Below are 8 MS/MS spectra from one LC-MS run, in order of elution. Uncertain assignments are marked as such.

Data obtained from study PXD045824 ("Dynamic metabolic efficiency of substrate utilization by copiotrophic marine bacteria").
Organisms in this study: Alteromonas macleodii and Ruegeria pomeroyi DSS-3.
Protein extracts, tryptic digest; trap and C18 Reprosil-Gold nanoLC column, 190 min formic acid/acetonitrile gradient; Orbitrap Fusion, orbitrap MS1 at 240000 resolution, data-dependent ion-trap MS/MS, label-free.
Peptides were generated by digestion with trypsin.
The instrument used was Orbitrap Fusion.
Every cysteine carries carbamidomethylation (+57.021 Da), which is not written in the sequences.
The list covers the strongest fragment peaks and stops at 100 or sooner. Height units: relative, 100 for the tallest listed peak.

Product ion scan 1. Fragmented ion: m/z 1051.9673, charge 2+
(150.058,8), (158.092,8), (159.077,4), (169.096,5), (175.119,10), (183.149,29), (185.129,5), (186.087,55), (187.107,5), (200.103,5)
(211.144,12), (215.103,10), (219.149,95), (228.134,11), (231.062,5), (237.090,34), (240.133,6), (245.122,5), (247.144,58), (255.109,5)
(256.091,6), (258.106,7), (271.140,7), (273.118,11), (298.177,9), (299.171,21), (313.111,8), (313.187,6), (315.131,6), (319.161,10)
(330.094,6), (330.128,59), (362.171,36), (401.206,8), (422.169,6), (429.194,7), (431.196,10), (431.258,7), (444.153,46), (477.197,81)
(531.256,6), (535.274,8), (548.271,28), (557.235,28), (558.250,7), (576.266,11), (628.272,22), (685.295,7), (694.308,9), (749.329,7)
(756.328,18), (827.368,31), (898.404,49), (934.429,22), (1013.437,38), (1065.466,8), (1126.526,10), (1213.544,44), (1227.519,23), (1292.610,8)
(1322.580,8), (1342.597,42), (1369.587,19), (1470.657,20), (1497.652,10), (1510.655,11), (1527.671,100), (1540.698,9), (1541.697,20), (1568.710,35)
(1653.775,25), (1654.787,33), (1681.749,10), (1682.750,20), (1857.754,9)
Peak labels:
- 150.06: y1
- 237.09: y2
- 422.17: y4
- 1013.44: y10
- 1126.53: y11
- 1213.54: y12
- 1342.60: y13
- 1470.66: y14
- 1527.67: y15
- 247.14: b2
- 362.17: b3
- 477.20: b4
- 576.27: b5
- 1227.52: b11
- 1369.59: b13
- 1497.65: b14
- 1568.71: b15
- 1681.75: b16
- 1510.66: y15-NH3
- 558.25: b5-H2O
- 219.15: a2
- 548.27: a5
- 1653.78: a16
- 158.09: internal GQ-CO
- 159.08: internal AS
- 185.13: internal AI
- 186.09: internal GQ
- 187.11: internal VD-CO
- 200.10: internal AQ
- 215.10: internal VD
- 228.13: internal IN
- 231.06: internal DD
- 255.11: internal NAS-H2O
- 258.11: internal QE
- 271.14: internal AAQ
- 273.12: internal NAS
- 299.17: internal AIN
- 313.19: internal QAI
- 315.13: internal GQE
- 330.13: internal VDD
- 429.19: internal VDDV
- 1654.79: a16 13C
- 1682.75: b16 13C
Proposed peptide: FVDDVGQESIDAAQAINASM and a sodium ion in place of a proton (+21.982 Da), position not fixed by the fragments (probable)
Organism: Ruegeria pomeroyi

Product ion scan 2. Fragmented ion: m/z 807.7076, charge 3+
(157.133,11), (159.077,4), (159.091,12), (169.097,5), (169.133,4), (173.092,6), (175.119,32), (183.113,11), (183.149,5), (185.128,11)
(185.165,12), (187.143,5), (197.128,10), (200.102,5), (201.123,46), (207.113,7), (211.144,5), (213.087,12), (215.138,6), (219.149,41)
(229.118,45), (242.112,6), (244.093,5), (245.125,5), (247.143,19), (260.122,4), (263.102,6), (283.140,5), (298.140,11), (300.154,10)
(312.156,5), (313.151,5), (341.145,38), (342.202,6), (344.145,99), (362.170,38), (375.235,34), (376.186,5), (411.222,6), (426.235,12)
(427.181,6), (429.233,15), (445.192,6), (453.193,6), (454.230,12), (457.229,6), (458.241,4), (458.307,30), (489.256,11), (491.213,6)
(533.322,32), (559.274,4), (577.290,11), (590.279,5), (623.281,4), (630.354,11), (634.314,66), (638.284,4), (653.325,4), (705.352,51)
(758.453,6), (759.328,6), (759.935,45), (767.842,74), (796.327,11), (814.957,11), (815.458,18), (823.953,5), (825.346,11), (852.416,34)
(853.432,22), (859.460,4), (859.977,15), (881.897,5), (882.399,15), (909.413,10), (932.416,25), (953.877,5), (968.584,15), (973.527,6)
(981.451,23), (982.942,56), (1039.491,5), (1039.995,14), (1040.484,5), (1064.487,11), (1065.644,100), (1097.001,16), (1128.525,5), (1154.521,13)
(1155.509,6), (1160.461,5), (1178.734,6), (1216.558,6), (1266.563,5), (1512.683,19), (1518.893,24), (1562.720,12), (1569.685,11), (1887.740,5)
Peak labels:
- 175.12: y1
- 375.24: y3
- 577.29: y5
- 634.31: y6
- 705.35: y7
- 852.42: y8
- 981.45: y9
- 1128.53: y10
- 1512.68: y14
- 825.35: y15(2+)
- 881.90: y16(2+)
- 932.42: y17(2+)
- 982.94: y18(2+)
- 1039.49: y19(2+)
- 1097.00: y20(2+)
- 1154.52: y21(2+)
- 229.12: b2
- 344.15: b3
- 457.23: b4
- 909.41: b8
- 1569.69: b14
- 245.13: y2-NH3
- 559.27: y5-H2O
- 201.12: a2
- 429.23: a4
- 298.14: internal PAE
- 445.19: internal DDIT
- 453.19: internal TTLD[Cation:Na]
Proposed peptide: IDDITTLDPAESFEFAGSDLSR + a sodium ion in place of a proton (+21.982 Da) (site open) (probable)
Organism: Ruegeria pomeroyi

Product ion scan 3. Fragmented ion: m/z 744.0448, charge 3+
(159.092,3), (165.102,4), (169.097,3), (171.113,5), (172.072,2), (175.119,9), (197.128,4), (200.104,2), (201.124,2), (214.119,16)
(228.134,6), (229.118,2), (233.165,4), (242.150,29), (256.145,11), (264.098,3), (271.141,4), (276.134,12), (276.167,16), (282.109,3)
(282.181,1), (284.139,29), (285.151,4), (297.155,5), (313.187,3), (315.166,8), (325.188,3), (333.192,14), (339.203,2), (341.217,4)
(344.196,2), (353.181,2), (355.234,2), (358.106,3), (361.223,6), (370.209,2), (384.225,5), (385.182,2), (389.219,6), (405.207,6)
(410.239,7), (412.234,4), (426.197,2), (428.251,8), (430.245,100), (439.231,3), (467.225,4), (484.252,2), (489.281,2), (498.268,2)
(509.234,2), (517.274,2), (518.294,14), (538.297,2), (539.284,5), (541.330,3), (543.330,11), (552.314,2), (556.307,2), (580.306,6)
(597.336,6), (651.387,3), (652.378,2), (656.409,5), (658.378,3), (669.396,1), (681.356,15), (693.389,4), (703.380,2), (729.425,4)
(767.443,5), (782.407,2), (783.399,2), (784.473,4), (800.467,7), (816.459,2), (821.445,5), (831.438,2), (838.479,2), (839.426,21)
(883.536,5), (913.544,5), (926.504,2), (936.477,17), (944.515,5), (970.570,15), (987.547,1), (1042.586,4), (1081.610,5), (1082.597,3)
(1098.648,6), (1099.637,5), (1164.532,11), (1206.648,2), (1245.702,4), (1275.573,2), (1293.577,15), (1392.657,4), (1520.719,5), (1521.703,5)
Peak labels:
- 175.12: y1
- 276.17: y2
- 405.21: y3
- 518.29: y4
- 681.36: y5
- 782.41: y6
- 839.43: y7
- 936.48: y8
- 1164.53: y10
- 1293.58: y11
- 1392.66: y12
- 1520.72: y14
- 214.12: b2
- 313.19: b3
- 370.21: b4
- 484.25: b5
- 597.34: b6
- 767.44: b8
- 838.48: b9
- 1275.57: y11-H2O
- 353.18: b4-NH3
- 467.23: b5-NH3
- 580.31: b6-NH3
- 693.39: b7-NH3
- 821.45: b9-NH3
- 228.13: internal GAV
- 242.15: internal IGA
- 271.14: internal NVG
- 341.22: internal NII
- 355.23: internal IIGA
- 358.11: internal EN[Ammonia-loss]M
- 384.23: internal VGNI
- 385.18: internal NVGN
Proposed peptide: VNVGNIIGAVEN[Ammonia-loss]MPGTYLETR (favoured)

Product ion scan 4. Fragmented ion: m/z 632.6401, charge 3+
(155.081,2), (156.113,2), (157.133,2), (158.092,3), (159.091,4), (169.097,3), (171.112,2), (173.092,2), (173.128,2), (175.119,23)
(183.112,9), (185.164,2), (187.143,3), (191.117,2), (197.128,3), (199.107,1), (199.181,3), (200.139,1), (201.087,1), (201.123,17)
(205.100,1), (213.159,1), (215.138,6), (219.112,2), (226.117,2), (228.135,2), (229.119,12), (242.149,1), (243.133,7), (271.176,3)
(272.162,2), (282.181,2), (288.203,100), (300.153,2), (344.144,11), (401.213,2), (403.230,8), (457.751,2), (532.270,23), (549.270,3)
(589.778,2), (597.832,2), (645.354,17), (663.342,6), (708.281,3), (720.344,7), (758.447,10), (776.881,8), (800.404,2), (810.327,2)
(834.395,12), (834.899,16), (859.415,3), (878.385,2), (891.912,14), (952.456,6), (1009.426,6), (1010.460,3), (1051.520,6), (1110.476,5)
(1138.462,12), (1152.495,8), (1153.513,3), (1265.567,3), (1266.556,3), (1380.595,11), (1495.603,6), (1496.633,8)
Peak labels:
- 175.12: y1
- 288.20: y2
- 403.23: y3
- 532.27: y4
- 645.35: y5
- 758.45: y6
- 720.34: y12(2+)
- 776.88: y13(2+)
- 834.40: y14(2+)
- 891.91: y15(2+)
- 229.12: b2
- 344.14: b3
- 878.39: b8
- 1009.43: b9
- 1138.46: b10
- 158.09: y1-NH3
- 271.18: y2-NH3
- 201.12: a2
- 1110.48: a10
- 200.14: internal IN-CO
- 215.14: internal EL-CO
- 228.14: internal IN
- 243.13: internal EL
- 834.90: y14(2+) 13C
Proposed peptide: LDDINLDGMELIEDIR + a sodium ion in place of a proton (+21.982 Da) (site open) (probable)
Organism: Ruegeria pomeroyi

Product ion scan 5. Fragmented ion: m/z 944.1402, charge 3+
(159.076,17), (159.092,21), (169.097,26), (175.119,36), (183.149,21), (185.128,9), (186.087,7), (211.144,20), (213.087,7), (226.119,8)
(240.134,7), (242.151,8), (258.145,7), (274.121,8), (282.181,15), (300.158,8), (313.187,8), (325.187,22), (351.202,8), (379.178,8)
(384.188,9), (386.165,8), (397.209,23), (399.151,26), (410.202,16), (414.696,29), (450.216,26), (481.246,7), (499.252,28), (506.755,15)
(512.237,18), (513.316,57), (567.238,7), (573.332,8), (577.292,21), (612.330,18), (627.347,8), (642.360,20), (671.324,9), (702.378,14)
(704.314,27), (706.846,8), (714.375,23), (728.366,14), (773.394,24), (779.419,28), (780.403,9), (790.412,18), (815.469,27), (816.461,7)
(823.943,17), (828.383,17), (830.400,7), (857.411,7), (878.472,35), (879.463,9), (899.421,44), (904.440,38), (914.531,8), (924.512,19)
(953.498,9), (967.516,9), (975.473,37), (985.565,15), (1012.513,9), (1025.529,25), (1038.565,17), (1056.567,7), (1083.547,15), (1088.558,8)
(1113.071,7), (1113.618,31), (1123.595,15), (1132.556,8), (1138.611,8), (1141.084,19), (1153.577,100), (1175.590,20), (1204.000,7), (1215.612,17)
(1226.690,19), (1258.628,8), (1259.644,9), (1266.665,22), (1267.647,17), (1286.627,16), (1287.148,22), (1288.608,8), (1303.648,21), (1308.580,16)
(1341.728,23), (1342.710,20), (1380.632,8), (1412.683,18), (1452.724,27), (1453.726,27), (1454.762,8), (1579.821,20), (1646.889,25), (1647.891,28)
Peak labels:
- 175.12: y1
- 573.33: y5
- 702.38: y6
- 815.47: y7
- 914.53: y8
- 985.57: y9
- 1113.62: y11
- 1226.69: y12
- 1341.73: y13
- 1646.89: y16
- 823.94: y16(2+)
- 967.52: y19(2+)
- 1113.07: y22(2+)
- 1258.63: y25(2+)
- 1287.15: y26(2+)
- 159.08: b2
- 258.15: b3
- 1132.56: y23-H2O(2+)
- 240.13: b3-H2O
- 384.19: b5-H2O
- 1647.89: y16 13C
Proposed peptide: TGVGSFGGSFAN[Deamidated]TPAHDLGAAVLEAVVER (favoured); else TGVGSFGGSFANTPAHDLGAAVLEAVVER as its M+1 isotope (outside chance)
Organism: Ruegeria pomeroyi

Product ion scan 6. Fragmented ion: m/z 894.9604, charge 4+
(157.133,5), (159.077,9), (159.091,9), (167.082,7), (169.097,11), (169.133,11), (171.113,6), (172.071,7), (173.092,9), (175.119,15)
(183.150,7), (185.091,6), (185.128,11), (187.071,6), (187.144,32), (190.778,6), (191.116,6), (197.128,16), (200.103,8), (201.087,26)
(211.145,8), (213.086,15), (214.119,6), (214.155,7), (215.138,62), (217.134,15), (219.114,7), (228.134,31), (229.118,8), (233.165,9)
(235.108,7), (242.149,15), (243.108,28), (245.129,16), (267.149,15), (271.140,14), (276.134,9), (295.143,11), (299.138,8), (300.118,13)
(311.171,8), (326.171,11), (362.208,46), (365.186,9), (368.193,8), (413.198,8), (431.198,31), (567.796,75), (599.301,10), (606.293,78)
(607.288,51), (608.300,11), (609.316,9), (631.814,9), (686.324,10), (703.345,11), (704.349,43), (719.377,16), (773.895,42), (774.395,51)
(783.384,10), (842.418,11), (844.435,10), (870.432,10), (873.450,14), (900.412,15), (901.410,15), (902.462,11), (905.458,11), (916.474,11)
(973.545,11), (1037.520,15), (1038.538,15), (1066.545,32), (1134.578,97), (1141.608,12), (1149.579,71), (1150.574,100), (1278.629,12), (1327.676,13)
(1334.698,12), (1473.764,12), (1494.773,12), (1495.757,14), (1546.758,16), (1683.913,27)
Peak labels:
- 175.12: y1
- 704.35: y7
- 1037.52: y10
- 1134.58: y11
- 567.80: y11(2+)
- 1334.70: y13
- 1546.76: y15
- 773.90: y15(2+)
- 916.47: y18(2+)
- 172.07: b2
- 243.11: b3
- 703.35: b7
- 686.32: b7-NH3
- 870.43: b9-NH3
- 1066.55: b11-NH3
- 200.10: internal AAG
- 228.13: internal GLG
- 242.15: internal VAA
- 276.13: internal GAF
- 300.12: internal PDS
- 326.17: internal LPD
- 774.40: y15(2+) 13C
Proposed peptide: NGAFAELIAVPFADTNLTALPDSLPPHVAAGLGCR as its M+1 isotope (uncertain); else NGAFAELIAVPFADTN[Deamidated]LTALPDSLPPHVAAGLGCR (outside chance)
Organism: Ruegeria pomeroyi

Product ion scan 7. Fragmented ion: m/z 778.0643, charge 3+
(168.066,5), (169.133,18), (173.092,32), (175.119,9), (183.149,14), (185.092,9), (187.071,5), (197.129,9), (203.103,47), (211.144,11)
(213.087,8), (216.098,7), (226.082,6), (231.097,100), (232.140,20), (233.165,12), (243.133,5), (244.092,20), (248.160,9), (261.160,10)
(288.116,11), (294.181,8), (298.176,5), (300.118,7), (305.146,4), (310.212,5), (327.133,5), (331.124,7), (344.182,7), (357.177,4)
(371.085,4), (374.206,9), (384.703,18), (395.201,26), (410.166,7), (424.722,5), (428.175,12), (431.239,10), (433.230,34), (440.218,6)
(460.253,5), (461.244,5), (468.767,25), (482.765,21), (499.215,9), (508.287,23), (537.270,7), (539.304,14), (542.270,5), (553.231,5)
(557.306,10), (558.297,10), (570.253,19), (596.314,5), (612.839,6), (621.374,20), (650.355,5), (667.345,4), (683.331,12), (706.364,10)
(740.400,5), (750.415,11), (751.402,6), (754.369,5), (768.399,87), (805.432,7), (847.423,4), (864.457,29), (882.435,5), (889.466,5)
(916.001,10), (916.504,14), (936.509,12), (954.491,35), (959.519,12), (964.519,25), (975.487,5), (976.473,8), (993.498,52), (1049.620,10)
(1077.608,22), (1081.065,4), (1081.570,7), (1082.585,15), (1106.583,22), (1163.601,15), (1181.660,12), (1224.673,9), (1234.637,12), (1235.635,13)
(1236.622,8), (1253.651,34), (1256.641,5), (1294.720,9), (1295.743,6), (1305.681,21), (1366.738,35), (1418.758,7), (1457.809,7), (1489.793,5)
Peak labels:
- 294.18: y2
- 431.24: y3
- 706.36: y5
- 805.43: y6
- 993.50: y8
- 1106.58: y9
- 1163.60: y10
- 1234.64: y11
- 1305.68: y12
- 1418.76: y13
- 1489.79: y14
- 231.10: b2
- 344.18: b3
- 542.27: y4-NH3
- 976.47: y8-NH3
- 213.09: b2-H2O
- 203.10: a2
- 300.12: internal PDS
- 331.12: internal DSQ
- 428.18: internal PDSQ
- 499.22: internal PDSQA
- 570.25: internal PDSQAA
- 1235.64: y11 13C
Proposed peptide: TEIPDSQAAIAAGIGMVFQHFK as its M+1 isotope (secure)
Intensity explained: 30% | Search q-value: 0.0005 | Organism: Ruegeria pomeroyi

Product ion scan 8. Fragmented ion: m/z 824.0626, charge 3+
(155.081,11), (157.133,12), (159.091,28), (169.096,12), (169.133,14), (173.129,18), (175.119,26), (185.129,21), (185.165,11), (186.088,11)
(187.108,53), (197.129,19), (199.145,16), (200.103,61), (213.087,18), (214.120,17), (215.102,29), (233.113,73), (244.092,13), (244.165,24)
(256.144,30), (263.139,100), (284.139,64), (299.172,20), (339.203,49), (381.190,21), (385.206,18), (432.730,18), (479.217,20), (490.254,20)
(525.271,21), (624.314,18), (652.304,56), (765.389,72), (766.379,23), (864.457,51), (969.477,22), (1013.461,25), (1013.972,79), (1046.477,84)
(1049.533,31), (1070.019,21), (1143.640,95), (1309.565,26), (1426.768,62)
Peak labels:
- 233.11: y2
- 1046.48: y9
- 381.19: b4
- 652.30: b7
- 765.39: b8
- 864.46: b9
- 432.73: b9(2+)
- 1049.53: b11
- 525.27: b11(2+)
- 1013.46: b19(2+)
- 1070.02: b20(2+)
- 215.10: y2-H2O
- 299.17: internal NAL
- 385.21: internal AEAI
Proposed peptide: SGVHAEAIVNALDFPYFGDLVVD and a sodium ion in place of a proton (+21.982 Da), position not fixed by the fragments (uncertain)